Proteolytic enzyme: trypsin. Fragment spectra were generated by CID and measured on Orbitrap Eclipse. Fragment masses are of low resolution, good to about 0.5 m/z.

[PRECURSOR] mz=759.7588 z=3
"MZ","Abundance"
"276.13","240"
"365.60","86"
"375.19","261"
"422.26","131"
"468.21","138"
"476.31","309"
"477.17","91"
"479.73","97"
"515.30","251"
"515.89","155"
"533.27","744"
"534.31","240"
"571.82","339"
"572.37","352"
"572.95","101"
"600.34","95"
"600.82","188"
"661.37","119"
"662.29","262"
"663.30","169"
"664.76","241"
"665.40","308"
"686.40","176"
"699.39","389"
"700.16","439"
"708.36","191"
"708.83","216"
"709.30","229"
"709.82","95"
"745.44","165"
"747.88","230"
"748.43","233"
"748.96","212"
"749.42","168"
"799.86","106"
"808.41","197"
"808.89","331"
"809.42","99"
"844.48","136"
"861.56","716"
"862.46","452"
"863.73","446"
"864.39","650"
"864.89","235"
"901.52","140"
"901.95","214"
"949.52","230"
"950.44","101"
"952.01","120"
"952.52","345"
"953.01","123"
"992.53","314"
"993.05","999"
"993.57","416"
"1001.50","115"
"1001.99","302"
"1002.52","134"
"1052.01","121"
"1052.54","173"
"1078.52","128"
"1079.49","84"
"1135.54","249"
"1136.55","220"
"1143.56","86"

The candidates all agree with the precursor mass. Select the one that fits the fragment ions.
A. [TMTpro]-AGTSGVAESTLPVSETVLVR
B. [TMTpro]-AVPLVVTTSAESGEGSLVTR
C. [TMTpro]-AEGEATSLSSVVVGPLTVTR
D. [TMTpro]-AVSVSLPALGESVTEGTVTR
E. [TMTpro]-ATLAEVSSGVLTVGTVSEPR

D: [TMTpro]-AVSVSLPALGESVTEGTVTR. Matches among the b and y ions: 1 for A, 4 for B, 8 for C, 14 for D and 6 for E.

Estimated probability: 0.99
Peak annotations: y2 (276.13), y3 (375.19), y4 (476.31), y5 (533.27), y6 (662.29), y8 (862.46), y9 (949.52), y10 (1078.52), y11 (1135.54), y14^2 (709.30), y16^2 (808.89), b4 (661.37), b5 (748.43), b6 (861.56), b10^2 (600.82), b12^2 (708.36), b14^2 (808.41), b16^2 (901.52), b17^2 (952.52), b18^2 (1001.99), b19^2 (1052.54), b12-H2O^2 (699.39), b18-H2O^2 (992.53), y5-H2O or b8^2 (515.30), y4 iso1 (477.17), y9 iso1 (950.44), y10 iso1 (1079.49), y11 iso1 (1136.55)